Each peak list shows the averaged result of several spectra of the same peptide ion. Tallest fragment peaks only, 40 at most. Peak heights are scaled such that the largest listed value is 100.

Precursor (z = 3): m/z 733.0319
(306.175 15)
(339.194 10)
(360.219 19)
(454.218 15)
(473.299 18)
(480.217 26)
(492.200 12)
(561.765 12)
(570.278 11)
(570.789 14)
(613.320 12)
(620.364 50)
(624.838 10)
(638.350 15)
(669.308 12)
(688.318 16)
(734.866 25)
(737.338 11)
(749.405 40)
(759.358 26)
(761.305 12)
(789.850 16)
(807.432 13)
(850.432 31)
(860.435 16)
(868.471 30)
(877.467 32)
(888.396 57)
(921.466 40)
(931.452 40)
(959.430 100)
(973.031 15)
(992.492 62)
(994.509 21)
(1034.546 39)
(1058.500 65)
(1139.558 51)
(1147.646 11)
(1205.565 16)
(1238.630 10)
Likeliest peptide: KAPDFEAEAVFDQEFINVK
Est. probability: 0.99
Molecular formula: C101H149N23O32
Calculated mass: 2196.0739 Da
Bonds covered: 11 of 18
Order not shown by the fragments: K1-E6, N17-K19
Fragment ions: [(360.219, "y3"), (473.299, "y4"), (480.217, "b9^2"), (561.765, "y9-NH3^2"), (570.278, "y9^2"), (570.789, "y9^2 iso1"), (620.364, "y5"), (688.318, "b6"), (749.405, "y6"), (759.358, "b7"), (860.435, "y7-NH3"), (877.467, "y7"), (888.396, "b8"), (959.430, "b9"), (992.492, "y8"), (1058.500, "b10"), (1139.558, "y9"), (1205.565, "b11"), (1238.630, "y10")]

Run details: The analysed material came from Zea mays. The technique used to fragment the peptides was CID.